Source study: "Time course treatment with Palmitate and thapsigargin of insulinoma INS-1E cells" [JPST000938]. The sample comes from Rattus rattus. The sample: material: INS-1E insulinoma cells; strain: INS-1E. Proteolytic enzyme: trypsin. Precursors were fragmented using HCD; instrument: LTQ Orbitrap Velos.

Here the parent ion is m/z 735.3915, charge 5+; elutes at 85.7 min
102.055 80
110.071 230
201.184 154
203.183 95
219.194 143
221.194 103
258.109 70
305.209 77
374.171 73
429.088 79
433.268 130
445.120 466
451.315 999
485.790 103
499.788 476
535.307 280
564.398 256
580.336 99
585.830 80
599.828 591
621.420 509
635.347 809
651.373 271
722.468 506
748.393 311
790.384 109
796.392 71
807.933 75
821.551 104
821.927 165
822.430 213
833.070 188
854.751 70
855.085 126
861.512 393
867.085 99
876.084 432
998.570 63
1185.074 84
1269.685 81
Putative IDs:
1. [iTRAQ8plex]-QFAPIHAEAPEFIEM[Oxidation]SVEQEILVTGIK[iTRAQ8plex], carrying a sodium ion in place of a proton (+21.982 Da) at an undetermined site (confidence 0.90)
Fragment assignments:
102.055 80 imm. E
110.071 230 imm. H
201.184 154 ?
203.183 95 ?
219.194 143 ?
221.194 103 ?
258.109 70 internal EQ
305.209 77 whole tag
374.171 73 internal PEF
429.088 79 ?
433.268 130 b1
445.120 466 ?
451.315 999 y1
485.790 103 ?
499.788 476 b6^2+
535.307 280 b7^2+
564.398 256 y2
580.336 99 b2
585.830 80 ?
599.828 591 b8^2+
621.420 509 y3
635.347 809 b9^2+
651.373 271 b3
722.468 506 y4
748.393 311 b11^2+
790.384 109 ?
796.392 71 ?
807.933 75 ?
821.551 104 ?
821.927 165 b12^2+
822.430 213 b12^2+ isotope
833.070 188 ?
854.751 70 ?
855.085 126 ?
861.512 393 b5
867.085 99 ?
876.084 432 ?
998.570 63 b6
1185.074 84 b18^2+
1269.685 81 b9